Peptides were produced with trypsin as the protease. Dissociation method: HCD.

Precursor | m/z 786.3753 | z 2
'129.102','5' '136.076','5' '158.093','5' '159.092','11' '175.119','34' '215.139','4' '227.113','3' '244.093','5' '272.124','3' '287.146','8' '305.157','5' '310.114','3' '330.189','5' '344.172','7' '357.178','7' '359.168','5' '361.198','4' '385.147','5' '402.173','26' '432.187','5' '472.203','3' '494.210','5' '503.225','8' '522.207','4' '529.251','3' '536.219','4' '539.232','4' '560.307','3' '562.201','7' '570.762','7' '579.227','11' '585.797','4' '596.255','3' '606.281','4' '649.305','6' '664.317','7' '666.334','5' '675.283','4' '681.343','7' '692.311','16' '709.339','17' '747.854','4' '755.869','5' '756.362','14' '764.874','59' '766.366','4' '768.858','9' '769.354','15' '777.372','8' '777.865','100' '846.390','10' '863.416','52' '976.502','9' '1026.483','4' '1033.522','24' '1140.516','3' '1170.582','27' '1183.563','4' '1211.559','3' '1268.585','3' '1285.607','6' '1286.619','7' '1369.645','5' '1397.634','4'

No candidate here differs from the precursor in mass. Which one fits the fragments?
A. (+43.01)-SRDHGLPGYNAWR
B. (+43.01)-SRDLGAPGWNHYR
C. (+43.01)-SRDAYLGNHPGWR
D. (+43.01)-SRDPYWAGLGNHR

Candidate A: (+43.01)-SRDHGLPGYNAWR. Matching b and y ions: 20 for A, 8 for B, 12 for C and 7 for D.

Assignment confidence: 99%
Matched peaks: 136.076 is imm Y, 158.093 is y(1)-NH3, 159.092 is imm W, 175.119 is y(1), 287.146 is b(2), 310.114 is internal-DHG, 344.172 is y(2)-NH3, 361.198 is y(2), 385.147 is b(3)-NH3, 402.173 is b(3), 432.187 is internal-PGYN, 503.225 is internal-PGYNA, 522.207 is b(4)-NH3, 529.251 is y(4)-NH3, 539.232 is b(4), 570.762 is b(10)++, 579.227 is b(5)-NH3, 585.797 is y(10)++, 596.255 is b(5), 606.281 is b(11)++, 681.343 is a(6), 692.311 is b(6)-NH3, 709.339 is b(6), 766.366 is y(6), 777.372 is parent-H2O++, 777.865 is parent-NH3++, 846.390 is b(8)-NH3, 863.416 is b(8), 976.502 is y(8), 1026.483 is b(9), 1033.522 is y(9), 1140.516 is b(10), 1170.582 is y(10), 1183.563 is a(11), 1211.559 is b(11), 1268.585 is y(11)-NH3, 1285.607 is y(11), 1286.619 is y(11) M+1, 1369.645 is a(12), 1397.634 is b(12)